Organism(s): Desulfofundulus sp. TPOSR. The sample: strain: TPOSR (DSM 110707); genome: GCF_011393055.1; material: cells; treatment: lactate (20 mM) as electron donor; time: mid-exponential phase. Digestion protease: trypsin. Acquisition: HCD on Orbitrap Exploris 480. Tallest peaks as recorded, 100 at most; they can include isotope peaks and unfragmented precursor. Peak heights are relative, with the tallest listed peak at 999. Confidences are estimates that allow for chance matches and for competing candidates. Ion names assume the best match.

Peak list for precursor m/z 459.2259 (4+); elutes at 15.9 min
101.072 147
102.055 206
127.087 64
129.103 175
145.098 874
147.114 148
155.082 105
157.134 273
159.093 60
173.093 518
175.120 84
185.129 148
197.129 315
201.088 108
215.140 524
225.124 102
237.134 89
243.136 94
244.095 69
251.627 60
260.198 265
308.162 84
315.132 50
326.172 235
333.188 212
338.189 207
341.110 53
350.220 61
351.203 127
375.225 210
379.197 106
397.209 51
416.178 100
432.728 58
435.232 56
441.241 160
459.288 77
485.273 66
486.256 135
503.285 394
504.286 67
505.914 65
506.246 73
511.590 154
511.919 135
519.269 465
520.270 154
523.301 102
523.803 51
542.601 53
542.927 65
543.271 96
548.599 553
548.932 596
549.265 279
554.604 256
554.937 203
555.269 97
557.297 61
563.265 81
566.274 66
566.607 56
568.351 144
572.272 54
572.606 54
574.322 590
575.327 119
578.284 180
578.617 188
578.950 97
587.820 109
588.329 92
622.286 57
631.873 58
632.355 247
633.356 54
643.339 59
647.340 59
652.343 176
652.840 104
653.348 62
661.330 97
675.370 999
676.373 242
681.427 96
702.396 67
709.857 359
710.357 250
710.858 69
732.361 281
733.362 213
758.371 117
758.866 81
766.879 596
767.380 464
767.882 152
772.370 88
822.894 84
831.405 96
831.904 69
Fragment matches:
* 145.098 = a_2
* 766.879 = y_12^2
* 173.093 = b_2
* 519.269 = y_4
* 767.380 = y_12^2 isotope
* 709.857 = y_11^2
* 554.604 = y_13^3
* 710.357 = y_11^2 isotope
* 632.355 = y_5
* 333.188 = y_3
* 102.055 = E immonium
* 554.937 = y_13^3 isotope
* 578.617 = y_14^3 isotope
* 578.284 = y_14^3
* 652.343 = y_10^2
* 511.590 = y_12^3
* 520.270 = y_4 isotope
* 767.882 = y_12^2 2nd isotope
* 511.919 = y_12^3 isotope
* 758.371 = y_12-17^2
* 587.820 = y_9^2
* 155.082 = b_2-18
* 652.840 = y_10^2 isotope
* 523.301 = y_8^2
* 416.178 = b_4
* 578.950 = y_14^3 2nd isotope
* 555.269 = y_13^3 2nd isotope
* 831.405 = y_13^2
* 175.120 = y_1
* 822.894 = y_13-17^2
* 758.866 = y_12-17^2 isotope
* 831.904 = y_13^2 isotope
* 710.858 = y_11^2 2nd isotope
* 159.093 = W immonium
* 251.627 = y_4-17^2
* 643.339 = y_10-18^2
* 435.232 = y_10^3
* 633.356 = y_5 isotope
* 523.803 = y_8^2 isotope
* 315.132 = internal-AEN
Plausible peptides:
#1 TAENDEEREKLWSAR | 0.99
Modifications: none; Molecular formula: C76H120N24O29; Share of listed intensity explained: 43%; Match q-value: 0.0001; Protein match: Glycolate oxidase (SAMN02745219_02946, A0A1M6KQQ4); Measured neutral mass: 1832.874 Da
Likely co-fragmented peptide: ELTAQDLK/2 at m/z 459.25, with y_1 147.114, b_2 243.136, y_2 260.198, y_3 375.225, y_4 503.285, y_5 574.322, y_6 675.370